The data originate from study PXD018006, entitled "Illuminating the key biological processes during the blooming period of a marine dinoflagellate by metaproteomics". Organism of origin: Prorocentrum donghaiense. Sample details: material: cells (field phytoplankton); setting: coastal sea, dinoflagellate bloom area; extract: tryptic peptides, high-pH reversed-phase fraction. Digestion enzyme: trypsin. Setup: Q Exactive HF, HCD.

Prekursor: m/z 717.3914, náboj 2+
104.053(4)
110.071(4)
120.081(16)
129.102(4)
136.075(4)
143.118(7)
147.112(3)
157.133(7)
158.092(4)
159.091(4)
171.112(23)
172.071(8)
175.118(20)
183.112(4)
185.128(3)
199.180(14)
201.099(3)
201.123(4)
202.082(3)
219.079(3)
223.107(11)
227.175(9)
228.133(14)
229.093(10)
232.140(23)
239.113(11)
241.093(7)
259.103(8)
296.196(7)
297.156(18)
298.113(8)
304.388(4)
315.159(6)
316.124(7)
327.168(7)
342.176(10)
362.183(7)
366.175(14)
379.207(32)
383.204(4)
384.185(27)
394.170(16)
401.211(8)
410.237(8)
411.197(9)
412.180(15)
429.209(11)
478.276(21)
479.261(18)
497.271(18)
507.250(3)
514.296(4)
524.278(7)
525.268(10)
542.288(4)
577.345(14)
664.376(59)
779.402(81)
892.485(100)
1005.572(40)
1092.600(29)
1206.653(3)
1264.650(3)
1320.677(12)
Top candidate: LGGNSLLDSVVFGR
Match confidence: 99%
Mods: none | Mass error: +0.6 ppm | Explained intensity: 75% | Cleavages seen: 13 of 13 | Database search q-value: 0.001 | Protein match: Cytochrome b5 heme-binding domain-containing protein (PCOR1329_LOCUS41658, A0ABN9TRL1) | Protein positions: 836-849 | Measured neutral mass: 1432.768 Da
Explained peaks: 892.485 -> y_8, 779.402 -> y_7, 664.376 -> y_6, 1005.572 -> y_9, 379.207 -> y_3, 1092.600 -> y_10, 232.140 -> y_2, 171.112 -> b_2, 478.276 -> y_4, 175.118 -> y_1, 120.081 -> immonium F, 412.180 -> b_5-NH3, 199.180 -> internal-LL-CO, 228.133 -> b_3, 577.345 -> y_5, 1320.677 -> y_13, 429.209 -> b_5, 525.268 -> b_6-NH3, 342.176 -> b_4, 229.093 -> internal-GGN, 411.197 -> b_5-H2O, 227.175 -> internal-LL, 172.071 -> internal-GN, 401.211 -> a_5, 259.103 -> internal-GNS, 241.093 -> internal-GNS-H2O, 143.118 -> a_2, 362.183 -> y_3-NH3, 316.124 -> internal-GGNS, 524.278 -> b_6-H2O, 201.123 -> internal-SL, 183.112 -> internal-SL-H2O, 514.296 -> a_6, 542.288 -> b_6, 158.092 -> y_1-NH3, 202.082 -> internal-NS, 1206.653 -> y_11